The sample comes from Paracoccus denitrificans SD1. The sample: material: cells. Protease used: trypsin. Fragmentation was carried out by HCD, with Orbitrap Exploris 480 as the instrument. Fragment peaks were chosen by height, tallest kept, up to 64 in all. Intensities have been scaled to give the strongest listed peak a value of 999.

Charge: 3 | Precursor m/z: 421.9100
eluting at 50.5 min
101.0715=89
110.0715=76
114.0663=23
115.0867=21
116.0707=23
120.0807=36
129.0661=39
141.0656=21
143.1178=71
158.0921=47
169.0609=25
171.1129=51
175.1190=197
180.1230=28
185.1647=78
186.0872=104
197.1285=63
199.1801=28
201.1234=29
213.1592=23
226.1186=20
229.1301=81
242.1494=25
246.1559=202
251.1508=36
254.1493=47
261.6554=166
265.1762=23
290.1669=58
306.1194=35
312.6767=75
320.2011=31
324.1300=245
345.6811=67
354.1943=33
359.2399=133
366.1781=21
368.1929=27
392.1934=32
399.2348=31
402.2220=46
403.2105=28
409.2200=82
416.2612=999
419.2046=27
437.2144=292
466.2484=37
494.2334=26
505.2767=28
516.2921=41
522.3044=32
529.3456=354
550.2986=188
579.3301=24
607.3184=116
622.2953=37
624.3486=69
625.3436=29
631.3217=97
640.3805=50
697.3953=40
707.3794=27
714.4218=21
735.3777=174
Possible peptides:
#1 ADHLIGQLGLAR, probability 99%
Molecular formula: C55H94N18O16 | Mass error: -1.1 ppm | Share of listed intensity explained: 74% | Bond coverage: 9 of 11 | Stretches of unproven order: A1-H3
Peak assignments:
  175.1190 y1
  246.1559 y2
  359.2399 y3
  180.1230 y3++
  416.2612 y4
  529.3456 y5
  265.1762 y5++
  714.4218 y7
  324.1300 b3
  437.2144 b4
  550.2986 b5
  607.3184 b6
  735.3777 b7
  368.1929 b7++
  158.0921 y1-NH3
  229.1301 y2-NH3
  399.2348 y4-NH3
  640.3805 y6-NH3
  697.3953 y7-NH3
  169.0609 b2-H2O
  306.1194 b3-H2O
  419.2046 b4-H2O
  409.2200 a4
  522.3044 a5
  707.3794 a7
  143.1178 int. IG-CO
  171.1129 int. IG
  186.0872 int. GQ
  242.1494 int. QL
  251.1508 int. HL
  366.1781 int. DHL
  101.0715 Q immonium
  110.0715 H immonium